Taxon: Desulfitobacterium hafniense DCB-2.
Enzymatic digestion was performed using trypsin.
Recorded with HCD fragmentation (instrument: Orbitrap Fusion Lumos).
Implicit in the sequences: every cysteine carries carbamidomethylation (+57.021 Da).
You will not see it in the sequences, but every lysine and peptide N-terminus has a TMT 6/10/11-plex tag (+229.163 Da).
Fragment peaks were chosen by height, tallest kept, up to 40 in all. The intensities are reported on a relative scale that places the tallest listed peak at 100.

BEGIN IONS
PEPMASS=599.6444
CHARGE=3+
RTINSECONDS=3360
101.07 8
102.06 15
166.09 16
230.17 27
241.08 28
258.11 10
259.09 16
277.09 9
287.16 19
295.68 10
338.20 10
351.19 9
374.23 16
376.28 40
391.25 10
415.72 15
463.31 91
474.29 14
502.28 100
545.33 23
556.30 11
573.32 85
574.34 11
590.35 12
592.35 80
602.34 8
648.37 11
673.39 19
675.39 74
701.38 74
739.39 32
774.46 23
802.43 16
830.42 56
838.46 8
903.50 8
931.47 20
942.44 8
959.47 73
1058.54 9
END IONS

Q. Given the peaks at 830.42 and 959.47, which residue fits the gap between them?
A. Delta = 129.05; match: glutamate (E) (residue mass 129.04).

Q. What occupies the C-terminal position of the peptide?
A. Lysine, written K.

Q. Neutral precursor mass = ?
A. Evaluating 3 × (m/z − 1.00728) gives 1795.911 Da.

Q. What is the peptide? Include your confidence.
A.
1) GSQAQEEVM[Oxidation]ESK - 99%

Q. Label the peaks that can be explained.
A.
| m/z | ion |
|---|---|
| 376.28 | y1 +K |
| 463.31 | y2 +S |
| 592.35 | y3 +E |
| 739.39 | y4 +M[Oxidation] |
| 838.46 | y5 +V |
| 374.23 | b2 +GS |
| 502.28 | b3 +Q |
| 573.32 | b4 +A |
| 701.38 | b5 +Q |
| 830.42 | b6 +E |
| 959.47 | b7 +E |
| 1058.54 | b8 +V |
| 574.34 | y3-18 |
| 675.39 | y4-64 |
| 774.46 | y5-64 |
| 903.50 | y6-64 |
| 556.30 | b4-17 |
| 942.44 | b7-17 |
| 474.29 | a3 |
| 545.33 | a4 |
| 673.39 | a5 |
| 802.43 | a6 |
| 931.47 | a7 |
| 241.08 | int(EE-18) |
| 258.11 | int(QE) |
| 259.09 | int(EE) |
| 277.09 | int(M[Oxidation]E) |
| 101.07 | imm(Q) |
| 102.06 | imm(E) |
| 230.17 | cleaved tag |

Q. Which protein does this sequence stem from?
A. Ribosomal RNA small subunit methyltransferase G (rsmG, Q24MA0), residues 175 to 186.

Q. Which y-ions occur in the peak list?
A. y1, y2, y3, y4 and y5.

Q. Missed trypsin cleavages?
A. Zero.